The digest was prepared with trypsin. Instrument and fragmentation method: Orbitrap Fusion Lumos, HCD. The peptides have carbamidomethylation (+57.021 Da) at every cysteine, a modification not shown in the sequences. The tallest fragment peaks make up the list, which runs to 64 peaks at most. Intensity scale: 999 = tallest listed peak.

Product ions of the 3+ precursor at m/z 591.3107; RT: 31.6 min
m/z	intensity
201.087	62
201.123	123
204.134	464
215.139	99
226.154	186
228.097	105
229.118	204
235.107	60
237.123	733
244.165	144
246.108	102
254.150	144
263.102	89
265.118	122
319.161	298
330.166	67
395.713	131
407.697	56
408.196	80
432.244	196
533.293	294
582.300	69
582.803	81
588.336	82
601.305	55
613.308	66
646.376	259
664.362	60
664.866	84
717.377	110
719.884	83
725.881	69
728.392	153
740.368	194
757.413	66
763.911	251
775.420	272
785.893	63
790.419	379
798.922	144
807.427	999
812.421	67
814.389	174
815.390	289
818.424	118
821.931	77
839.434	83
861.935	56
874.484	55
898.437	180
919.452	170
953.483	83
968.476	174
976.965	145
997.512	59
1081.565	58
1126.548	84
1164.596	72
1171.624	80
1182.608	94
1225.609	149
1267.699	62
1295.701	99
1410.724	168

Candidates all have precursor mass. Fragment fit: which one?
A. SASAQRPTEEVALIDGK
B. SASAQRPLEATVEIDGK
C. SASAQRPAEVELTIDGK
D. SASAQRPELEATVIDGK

The peptide is SASAQRPAEVELTIDGK (C). Matched b and y fragment ions: 10 for A, 10 for B, 17 for C and 10 for D.

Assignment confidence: very strong
Interpreted peaks: internal-AE (201.087), internal-EV-28 (201.123), y2 (204.134), internal-LT (215.139), b3-18 (228.097), internal-EV (229.118), b3 (246.108), y3 (319.161), internal-TID (330.166), y4 (432.244), y5 (533.293), b6 (601.305), y6 (646.376), y12(2+) (664.362), y12(2+) iso1 (664.866), y13-17(2+) (719.884), y13(2+) (728.392), y7-18 (757.413), y14(2+) (763.911), y7 (775.420), y15-17(2+) (798.922), y15(2+) (807.427), y8 (874.484), b9 (898.437), b10 (997.512), b11 (1126.548), y11 (1171.624)